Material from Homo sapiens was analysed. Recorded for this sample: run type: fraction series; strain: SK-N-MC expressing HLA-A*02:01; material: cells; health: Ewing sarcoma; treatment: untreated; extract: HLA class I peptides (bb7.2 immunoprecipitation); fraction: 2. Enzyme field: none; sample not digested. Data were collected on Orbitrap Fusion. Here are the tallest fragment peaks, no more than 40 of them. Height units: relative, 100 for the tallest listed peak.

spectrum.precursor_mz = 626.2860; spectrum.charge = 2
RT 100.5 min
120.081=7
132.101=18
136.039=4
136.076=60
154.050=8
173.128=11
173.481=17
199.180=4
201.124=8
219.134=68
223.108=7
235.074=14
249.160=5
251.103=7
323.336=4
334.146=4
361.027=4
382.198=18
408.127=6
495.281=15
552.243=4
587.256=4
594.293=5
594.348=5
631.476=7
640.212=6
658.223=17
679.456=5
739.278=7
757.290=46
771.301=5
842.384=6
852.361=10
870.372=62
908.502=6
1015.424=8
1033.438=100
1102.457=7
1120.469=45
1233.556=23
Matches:
  SM(ox)MEYVLYSL [fairly high]
Bond coverage: 6 of 9; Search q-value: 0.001; Protein match: Cytoplasmic FMR1-interacting protein 1 (CYFIP1, Q7L576); Location: 659-668; Taxon: Homo sapiens; Neutral mass: 1250.557 Da; Residues the ladder does not order: S1-M2, M3-Y5
Ion assignments: y1+ = 132.10 | immonium Y = 136.08 | y2-H2O+ = 201.12 | y2+ = 219.13 | int. YS-CO = 223.11 | b2+ = 235.07 | int. YS = 251.10 | y3+ = 382.20 | int. M(ox)ME = 408.13 | y4+ = 495.28 | y5+ = 594.35 | b5-H2O+ = 640.21 | b5+ = 658.22 | b6-H2O+ = 739.28 | b6+ = 757.29 | a7+ = 842.38 | b7-H2O+ = 852.36 | b7+ = 870.37 | b8-H2O+ = 1015.42 | b8+ = 1033.44 | b9-H2O+ = 1102.46 | b9+ = 1120.47